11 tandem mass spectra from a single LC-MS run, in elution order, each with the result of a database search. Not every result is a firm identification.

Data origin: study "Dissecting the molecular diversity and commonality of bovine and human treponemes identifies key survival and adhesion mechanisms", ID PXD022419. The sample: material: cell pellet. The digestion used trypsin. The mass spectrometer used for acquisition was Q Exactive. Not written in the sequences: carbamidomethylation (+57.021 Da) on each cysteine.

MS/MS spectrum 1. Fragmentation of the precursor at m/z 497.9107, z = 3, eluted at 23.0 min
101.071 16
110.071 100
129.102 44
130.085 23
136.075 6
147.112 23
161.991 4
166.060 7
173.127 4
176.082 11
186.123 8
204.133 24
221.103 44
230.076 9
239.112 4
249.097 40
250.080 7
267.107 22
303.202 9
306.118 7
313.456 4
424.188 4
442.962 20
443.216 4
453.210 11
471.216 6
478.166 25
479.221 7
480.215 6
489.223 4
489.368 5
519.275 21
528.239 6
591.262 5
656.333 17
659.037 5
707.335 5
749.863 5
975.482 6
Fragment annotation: Q immonium at 101.071, H immonium at 110.071, y1-H2O at 129.102, y1-NH3 at 130.085, y1 at 147.112, y2-H2O at 186.123, y2 at 204.133, internal GGD at 230.076, a2 at 239.112, b2-H2O at 249.097, b2 at 267.107, y3 at 303.202, b3-H2O at 306.118, internal VHSE at 453.210, b5-H2O at 478.166, y5 at 519.275, y6 at 656.333
Match: EHGGDIQVHSEVGK
Chance of being right: 0.90
Modified residues: none | Measured neutral mass: 1490.710 Da | Order taken from the database: E1-H2, G3-V8, S10-E11

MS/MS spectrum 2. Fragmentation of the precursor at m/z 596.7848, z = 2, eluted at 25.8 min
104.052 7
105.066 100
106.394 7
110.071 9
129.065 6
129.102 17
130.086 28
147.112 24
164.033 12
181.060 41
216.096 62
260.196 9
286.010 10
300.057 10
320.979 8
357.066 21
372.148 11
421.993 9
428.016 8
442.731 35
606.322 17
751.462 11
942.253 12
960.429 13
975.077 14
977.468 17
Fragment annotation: M immonium at 104.052, y1-H2O at 129.102, y1-NH3 at 130.086, y1 at 147.112, b2 at 216.096, y2 at 260.196, internal QNE at 372.148, y5 at 606.322, y8-NH3 at 960.429, y8 at 977.468
Match: SQNEQTNMIK
Chance of being right: 0.90
Modified residues: none | Measured neutral mass: 1191.555 Da | Order taken from the database: S1-Q2, N3-Q5, T6-M8

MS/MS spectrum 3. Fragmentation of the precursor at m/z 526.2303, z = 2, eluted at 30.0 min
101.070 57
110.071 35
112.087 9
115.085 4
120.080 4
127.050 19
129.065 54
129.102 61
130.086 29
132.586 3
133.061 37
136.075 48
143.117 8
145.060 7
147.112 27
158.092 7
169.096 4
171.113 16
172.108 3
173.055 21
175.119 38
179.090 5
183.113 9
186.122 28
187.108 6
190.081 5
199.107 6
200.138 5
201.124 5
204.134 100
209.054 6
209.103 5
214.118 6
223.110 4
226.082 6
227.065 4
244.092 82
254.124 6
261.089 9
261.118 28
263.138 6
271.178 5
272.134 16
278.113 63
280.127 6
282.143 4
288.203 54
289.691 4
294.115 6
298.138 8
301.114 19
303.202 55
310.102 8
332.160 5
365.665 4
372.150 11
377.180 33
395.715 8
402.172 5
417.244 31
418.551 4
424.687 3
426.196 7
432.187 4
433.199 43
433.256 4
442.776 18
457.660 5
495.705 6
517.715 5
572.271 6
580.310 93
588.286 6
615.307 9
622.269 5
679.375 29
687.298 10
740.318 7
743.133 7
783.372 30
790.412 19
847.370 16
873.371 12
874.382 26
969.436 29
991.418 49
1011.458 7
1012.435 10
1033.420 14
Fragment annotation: -
Match: unknown
Measured neutral mass: 1050.446 Da
Part of the spectrum fits: AGDQVYNVGK [z=2] - b2 at 129.065, y1 at 147.112, y2 at 204.134, b3 at 244.092, y3 at 303.202, b4 at 372.150, y4 at 417.244, y5 at 580.310, y6 at 679.375

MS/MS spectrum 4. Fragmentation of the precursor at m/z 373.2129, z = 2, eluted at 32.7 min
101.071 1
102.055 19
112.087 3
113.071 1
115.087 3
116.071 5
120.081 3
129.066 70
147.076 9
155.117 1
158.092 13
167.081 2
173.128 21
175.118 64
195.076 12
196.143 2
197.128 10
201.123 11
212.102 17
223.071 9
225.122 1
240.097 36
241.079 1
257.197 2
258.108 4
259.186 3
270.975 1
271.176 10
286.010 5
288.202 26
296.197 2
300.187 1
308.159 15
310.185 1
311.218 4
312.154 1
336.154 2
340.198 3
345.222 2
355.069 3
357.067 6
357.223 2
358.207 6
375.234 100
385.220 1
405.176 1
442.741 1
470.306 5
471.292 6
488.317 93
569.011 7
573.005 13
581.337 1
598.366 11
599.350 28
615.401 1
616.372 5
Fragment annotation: a2 at 101.071, E immonium at 102.055, R-NH3 immonium at 112.087, b2 at 129.066, y1-NH3 at 158.092, internal LS-CO at 173.128, y1 at 175.118, internal LS at 201.123, b3-H2O at 240.097, b3 at 258.108, y3-H2O at 357.223, y3-NH3 at 358.207, y3 at 375.234, y4-H2O at 470.306, y4-NH3 at 471.292, y4 at 488.317, y5-H2O at 599.350
Match: GAELLSR
Chance of being right: 0.25
Next best: GAELSLR - 0.20
The order of two neighbouring residues is in doubt.
Measured neutral mass: 744.411 Da

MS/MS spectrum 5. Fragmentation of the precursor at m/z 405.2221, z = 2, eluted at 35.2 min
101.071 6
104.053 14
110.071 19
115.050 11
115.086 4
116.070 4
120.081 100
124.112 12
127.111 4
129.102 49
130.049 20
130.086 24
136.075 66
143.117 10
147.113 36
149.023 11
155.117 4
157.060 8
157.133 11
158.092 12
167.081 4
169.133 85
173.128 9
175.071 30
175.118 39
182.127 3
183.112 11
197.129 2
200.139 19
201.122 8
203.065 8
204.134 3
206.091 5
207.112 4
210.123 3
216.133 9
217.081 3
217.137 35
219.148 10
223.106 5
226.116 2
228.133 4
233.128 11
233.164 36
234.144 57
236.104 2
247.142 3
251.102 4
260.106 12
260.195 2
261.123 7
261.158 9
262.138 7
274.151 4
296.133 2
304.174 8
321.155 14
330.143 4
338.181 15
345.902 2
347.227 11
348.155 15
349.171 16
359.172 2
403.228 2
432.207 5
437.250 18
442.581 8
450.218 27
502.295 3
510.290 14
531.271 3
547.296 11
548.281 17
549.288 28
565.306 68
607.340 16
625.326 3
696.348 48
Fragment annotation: F immonium at 120.081, y1-H2O at 129.102, y1-NH3 at 130.086, y1 at 147.113, y2-H2O at 216.133, a2 at 233.164, y2 at 234.144, b2 at 261.158, y3 at 349.171, y4-H2O at 432.207, y4 at 450.218, y5-H2O at 531.271, y5 at 549.288, y6 at 696.348
Match: LFVTDSK
Chance of being right: 0.95
Modified residues: none | Measured neutral mass: 808.430 Da | Order taken from the database: none

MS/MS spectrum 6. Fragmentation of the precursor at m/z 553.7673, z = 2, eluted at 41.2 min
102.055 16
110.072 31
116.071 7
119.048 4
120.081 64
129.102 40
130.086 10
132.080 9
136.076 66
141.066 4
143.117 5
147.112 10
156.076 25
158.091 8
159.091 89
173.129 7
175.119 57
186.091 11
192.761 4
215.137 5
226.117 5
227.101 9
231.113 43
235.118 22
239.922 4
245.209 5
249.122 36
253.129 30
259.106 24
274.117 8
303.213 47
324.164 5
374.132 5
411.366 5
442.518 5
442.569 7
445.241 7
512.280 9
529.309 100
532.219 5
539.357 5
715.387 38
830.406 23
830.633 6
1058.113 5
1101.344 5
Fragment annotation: a1 at 102.055, F immonium at 120.081, y1-NH3 at 158.091, W immonium at 159.091, y1 at 175.119, internal PE at 227.101, a2 at 249.122, b2-H2O at 259.106, y2 at 303.213, b3-H2O at 374.132, y4-NH3 at 512.280, y4 at 529.309, y5 at 715.387, y6 at 830.406
Match: EFDWPEKR
Chance of being right: 0.95
Modified residues: none | Measured neutral mass: 1105.520 Da | Order taken from the database: E1-F2, P5-E6

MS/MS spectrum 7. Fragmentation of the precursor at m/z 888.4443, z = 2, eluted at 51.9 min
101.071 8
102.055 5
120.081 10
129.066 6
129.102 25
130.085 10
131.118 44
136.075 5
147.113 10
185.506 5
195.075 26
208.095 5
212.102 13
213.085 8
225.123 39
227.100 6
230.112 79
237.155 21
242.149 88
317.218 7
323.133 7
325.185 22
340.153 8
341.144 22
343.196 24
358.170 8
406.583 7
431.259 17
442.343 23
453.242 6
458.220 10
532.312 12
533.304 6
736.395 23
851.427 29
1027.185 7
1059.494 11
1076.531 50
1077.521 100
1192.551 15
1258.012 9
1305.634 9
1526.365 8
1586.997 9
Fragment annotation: -
Match: no confident match
Measured neutral mass: 1774.874 Da
Part of the spectrum fits: LQTQLDPENGFTNAVK [z=2] - y1 at 147.113, b2 at 242.149, y3 at 317.218, b3 at 343.196, y4 at 431.259, y5 at 532.312, y7 at 736.395, y10 at 1076.531

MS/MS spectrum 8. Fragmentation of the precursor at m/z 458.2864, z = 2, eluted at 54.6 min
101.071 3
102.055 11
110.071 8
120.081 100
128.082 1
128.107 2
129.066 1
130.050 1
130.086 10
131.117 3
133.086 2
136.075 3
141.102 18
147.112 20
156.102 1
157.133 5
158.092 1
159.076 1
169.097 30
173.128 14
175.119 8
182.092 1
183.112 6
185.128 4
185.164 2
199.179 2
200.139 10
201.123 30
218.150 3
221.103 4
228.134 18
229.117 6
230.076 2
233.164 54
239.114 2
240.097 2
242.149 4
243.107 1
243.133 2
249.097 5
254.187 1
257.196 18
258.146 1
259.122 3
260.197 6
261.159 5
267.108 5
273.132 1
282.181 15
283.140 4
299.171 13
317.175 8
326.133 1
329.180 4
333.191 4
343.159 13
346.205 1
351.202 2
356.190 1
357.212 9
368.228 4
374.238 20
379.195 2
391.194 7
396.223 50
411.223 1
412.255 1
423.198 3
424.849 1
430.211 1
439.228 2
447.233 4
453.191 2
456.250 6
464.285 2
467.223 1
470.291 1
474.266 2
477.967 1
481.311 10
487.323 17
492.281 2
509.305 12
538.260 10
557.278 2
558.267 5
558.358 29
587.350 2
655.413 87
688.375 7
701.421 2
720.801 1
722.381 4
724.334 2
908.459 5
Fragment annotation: F immonium at 120.081, y1-NH3 at 130.086, internal PA-CO at 141.102, y1 at 147.112, internal AI-CO at 157.133, internal PA at 169.097, internal AI at 185.128, internal IN-CO at 200.139, internal IN at 228.134, a2 at 233.164, y2 at 260.197, b2 at 261.159, internal PAI at 282.181, internal AIN at 299.171, y3-NH3 at 357.212, y3 at 374.238, internal PAIN at 396.223, internal AINI at 412.255, y4-NH3 at 470.291, y4 at 487.323, internal PAINI at 509.305, y5 at 558.358, y6 at 655.413
Match: LFPAINIK
Chance of being right: 0.45
Next best: IFPAINIK - 0.45
These differ only by I and L, which have the same mass.
Measured neutral mass: 914.558 Da

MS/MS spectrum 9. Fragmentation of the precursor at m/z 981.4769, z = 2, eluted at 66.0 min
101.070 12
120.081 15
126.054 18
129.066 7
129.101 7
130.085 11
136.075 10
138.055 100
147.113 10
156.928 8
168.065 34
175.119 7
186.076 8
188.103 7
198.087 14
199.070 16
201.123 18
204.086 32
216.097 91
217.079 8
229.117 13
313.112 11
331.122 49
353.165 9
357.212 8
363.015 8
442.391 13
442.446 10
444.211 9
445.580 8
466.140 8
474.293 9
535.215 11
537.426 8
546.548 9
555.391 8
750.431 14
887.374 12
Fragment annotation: Q immonium at 101.070, F immonium at 120.081, y1-H2O at 129.101, y1-NH3 at 130.085, Y immonium at 136.075, y1 at 147.113, a2 at 188.103, b2-H2O at 198.087, b2-NH3 at 199.070, internal DI-CO at 201.123, b2 at 216.097, internal TD at 217.079, internal DI at 229.117, b3-H2O at 313.112, b3 at 331.122, y3-H2O at 357.212, b4 at 444.211, y4 at 474.293, internal YNEQ at 535.215, y6 at 750.431
Match: NTDIFSYNEQYIVEVK
Chance of being right: 0.90
Modified residues: none | Measured neutral mass: 1960.939 Da | Order taken from the database: N1-T2, F5-Q10, Y11-I12, V13-V15

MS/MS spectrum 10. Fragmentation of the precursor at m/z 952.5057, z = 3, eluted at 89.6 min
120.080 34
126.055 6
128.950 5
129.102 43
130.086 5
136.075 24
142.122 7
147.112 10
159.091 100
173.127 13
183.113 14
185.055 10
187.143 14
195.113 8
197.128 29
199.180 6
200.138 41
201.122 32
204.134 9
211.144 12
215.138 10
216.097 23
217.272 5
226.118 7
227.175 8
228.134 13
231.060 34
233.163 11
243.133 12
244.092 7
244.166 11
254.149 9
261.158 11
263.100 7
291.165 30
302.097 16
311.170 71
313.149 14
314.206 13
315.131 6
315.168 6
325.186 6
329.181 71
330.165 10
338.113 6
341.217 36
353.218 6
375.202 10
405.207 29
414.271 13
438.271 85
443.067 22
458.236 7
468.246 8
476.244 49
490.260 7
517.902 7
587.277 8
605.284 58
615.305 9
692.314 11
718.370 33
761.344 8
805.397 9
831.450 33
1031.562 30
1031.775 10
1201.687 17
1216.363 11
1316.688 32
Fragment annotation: -
Match: no reliable match
Measured neutral mass: 2854.495 Da
Part of the spectrum fits: LTNLFDGLSLLIEANSGK [z=2] - y1 at 147.112, y2 at 204.134, b2 at 215.138, y3 at 291.165, b3 at 329.181, y4 at 405.207, y5 at 476.244, y7 at 718.370

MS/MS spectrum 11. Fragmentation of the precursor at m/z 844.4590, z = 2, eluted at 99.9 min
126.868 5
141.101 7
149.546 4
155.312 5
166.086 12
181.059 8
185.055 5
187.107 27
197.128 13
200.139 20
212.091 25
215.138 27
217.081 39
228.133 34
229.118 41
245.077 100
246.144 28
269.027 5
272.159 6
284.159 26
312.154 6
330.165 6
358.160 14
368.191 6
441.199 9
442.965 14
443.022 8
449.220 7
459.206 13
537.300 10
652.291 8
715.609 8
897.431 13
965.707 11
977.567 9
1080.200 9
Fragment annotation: internal IT-H2O at 197.128, internal IT at 215.138, a2 at 217.081, y2-H2O at 228.133, y2-NH3 at 229.118, b2 at 245.077, y2 at 246.144, internal LSA at 272.159, a3 at 330.165, b3 at 358.160, b4-H2O at 441.199, b4 at 459.206, b9-H2O at 897.431
Match: DEITANLSALSTLLNL
Chance of being right: 0.90
Modified residues: none | Measured neutral mass: 1686.903 Da | Order taken from the database: D1-E2, A5-L14, N15-L16